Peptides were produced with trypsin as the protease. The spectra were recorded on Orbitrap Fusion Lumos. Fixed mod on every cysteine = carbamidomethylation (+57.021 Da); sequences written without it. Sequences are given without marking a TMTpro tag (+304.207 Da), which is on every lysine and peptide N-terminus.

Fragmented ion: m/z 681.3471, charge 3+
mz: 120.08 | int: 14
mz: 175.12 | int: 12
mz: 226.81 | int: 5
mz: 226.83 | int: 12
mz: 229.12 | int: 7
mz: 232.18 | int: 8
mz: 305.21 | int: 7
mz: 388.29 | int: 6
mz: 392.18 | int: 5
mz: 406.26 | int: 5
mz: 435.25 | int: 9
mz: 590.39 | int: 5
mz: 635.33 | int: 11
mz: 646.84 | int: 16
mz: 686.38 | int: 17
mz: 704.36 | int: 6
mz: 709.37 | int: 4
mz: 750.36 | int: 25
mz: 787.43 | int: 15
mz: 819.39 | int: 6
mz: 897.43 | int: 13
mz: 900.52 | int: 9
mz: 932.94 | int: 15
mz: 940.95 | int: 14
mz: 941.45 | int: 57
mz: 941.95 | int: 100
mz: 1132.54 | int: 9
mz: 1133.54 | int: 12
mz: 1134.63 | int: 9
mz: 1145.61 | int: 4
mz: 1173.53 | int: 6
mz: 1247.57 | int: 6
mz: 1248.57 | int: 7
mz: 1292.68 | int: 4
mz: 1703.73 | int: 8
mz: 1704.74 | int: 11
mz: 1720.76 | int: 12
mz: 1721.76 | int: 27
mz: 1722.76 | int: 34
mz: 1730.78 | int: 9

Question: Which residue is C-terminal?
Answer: Arginine, written R.

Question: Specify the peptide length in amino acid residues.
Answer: 11 residues.

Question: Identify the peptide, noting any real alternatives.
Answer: TNDDFFEMMKR [near certain]

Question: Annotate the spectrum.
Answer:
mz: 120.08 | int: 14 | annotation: imm. F
mz: 175.12 | int: 12 | annotation: y1
mz: 226.81 | int: 5 | annotation: ?
mz: 226.83 | int: 12 | annotation: ?
mz: 229.12 | int: 7 | annotation: ?
mz: 232.18 | int: 8 | annotation: ?
mz: 305.21 | int: 7 | annotation: tag ion
mz: 388.29 | int: 6 | annotation: ?
mz: 392.18 | int: 5 | annotation: ?
mz: 406.26 | int: 5 | annotation: b1
mz: 435.25 | int: 9 | annotation: y4(2+)
mz: 590.39 | int: 5 | annotation: y2-17
mz: 635.33 | int: 11 | annotation: b3
mz: 646.84 | int: 16 | annotation: y7(2+)
mz: 686.38 | int: 17 | annotation: ?
mz: 704.36 | int: 6 | annotation: y8(2+)
mz: 709.37 | int: 4 | annotation: ?
mz: 750.36 | int: 25 | annotation: b4
mz: 787.43 | int: 15 | annotation: ?
mz: 819.39 | int: 6 | annotation: ?
mz: 897.43 | int: 13 | annotation: b5
mz: 900.52 | int: 9 | annotation: ?
mz: 932.94 | int: 15 | annotation: ?
mz: 940.95 | int: 14 | annotation: ?
mz: 941.45 | int: 57 | annotation: ?
mz: 941.95 | int: 100 | annotation: ?
mz: 1132.54 | int: 9 | annotation: ?
mz: 1133.54 | int: 12 | annotation: ?
mz: 1134.63 | int: 9 | annotation: ?
mz: 1145.61 | int: 4 | annotation: y6
mz: 1173.53 | int: 6 | annotation: b7
mz: 1247.57 | int: 6 | annotation: ?
mz: 1248.57 | int: 7 | annotation: ?
mz: 1292.68 | int: 4 | annotation: y7
mz: 1703.73 | int: 8 | annotation: ?
mz: 1704.74 | int: 11 | annotation: ?
mz: 1720.76 | int: 12 | annotation: ?
mz: 1721.76 | int: 27 | annotation: ?
mz: 1722.76 | int: 34 | annotation: ?
mz: 1730.78 | int: 9 | annotation: ?